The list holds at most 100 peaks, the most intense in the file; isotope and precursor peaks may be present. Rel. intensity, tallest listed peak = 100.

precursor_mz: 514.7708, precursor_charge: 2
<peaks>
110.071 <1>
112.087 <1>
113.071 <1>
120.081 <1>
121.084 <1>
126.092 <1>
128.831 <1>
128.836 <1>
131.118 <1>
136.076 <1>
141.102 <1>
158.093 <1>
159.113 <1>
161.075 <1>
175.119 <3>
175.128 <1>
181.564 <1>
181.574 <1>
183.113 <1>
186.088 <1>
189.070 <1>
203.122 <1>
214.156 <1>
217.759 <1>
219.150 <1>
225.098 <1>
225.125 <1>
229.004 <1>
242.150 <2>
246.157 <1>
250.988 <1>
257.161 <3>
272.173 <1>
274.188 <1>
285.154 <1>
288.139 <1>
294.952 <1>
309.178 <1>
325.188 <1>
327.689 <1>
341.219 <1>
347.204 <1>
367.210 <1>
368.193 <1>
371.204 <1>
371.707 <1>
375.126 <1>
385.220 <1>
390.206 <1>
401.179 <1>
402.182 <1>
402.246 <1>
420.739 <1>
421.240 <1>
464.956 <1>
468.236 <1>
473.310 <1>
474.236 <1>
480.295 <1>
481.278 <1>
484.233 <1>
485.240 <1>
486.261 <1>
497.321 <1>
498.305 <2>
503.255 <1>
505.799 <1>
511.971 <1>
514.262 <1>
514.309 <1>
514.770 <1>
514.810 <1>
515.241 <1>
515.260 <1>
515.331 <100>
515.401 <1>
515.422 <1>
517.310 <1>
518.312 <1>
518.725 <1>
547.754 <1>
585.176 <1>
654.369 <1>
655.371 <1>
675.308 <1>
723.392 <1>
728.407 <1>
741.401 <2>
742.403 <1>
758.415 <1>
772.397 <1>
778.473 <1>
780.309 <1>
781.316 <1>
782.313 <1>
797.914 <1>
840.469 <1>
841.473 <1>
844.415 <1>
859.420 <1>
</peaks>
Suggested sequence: GMVSHK[Acetyl]TAR
Reliability: 0.99
Molecular formula: C42H73N15O13S; Calculated monoisotopic mass: 1027.5233 Da; Precursor error: +3.6 ppm; Explained intensity: 11%; Bonds covered: 8 of 8
Peak identities: 110.071 is Imm-H, 112.087 is Imm-R-NH3, 126.092 is Imm-K(ac)-NH3, 158.093 is y1-NH3, 161.075 is a2, 175.119 is y1, 189.070 is b2, 246.157 is y2, 288.139 is b3, 327.689 is y5++, 347.204 is y3, 371.204 is y6++, 371.707 is y6++ iso1, 420.739 is y7++, 421.240 is y7++ iso1, 486.261 is y8++, 514.770 is precursor++, 517.310 is y4, 518.312 is y4 iso1, 654.369 is y5, 655.371 is y5 iso1, 723.392 is y6-H2O, 741.401 is y6, 742.403 is y6 iso1, 840.469 is y7, 841.473 is y7 iso1

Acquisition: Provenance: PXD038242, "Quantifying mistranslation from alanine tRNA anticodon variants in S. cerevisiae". The biological source of the sample is Saccharomyces cerevisiae. Conditions of this sample: material: cells; medium: medium lacking leucine and uracil. Digest: trypsin. Acquisition details: instrument Orbitrap Eclipse, fragmentation HCD.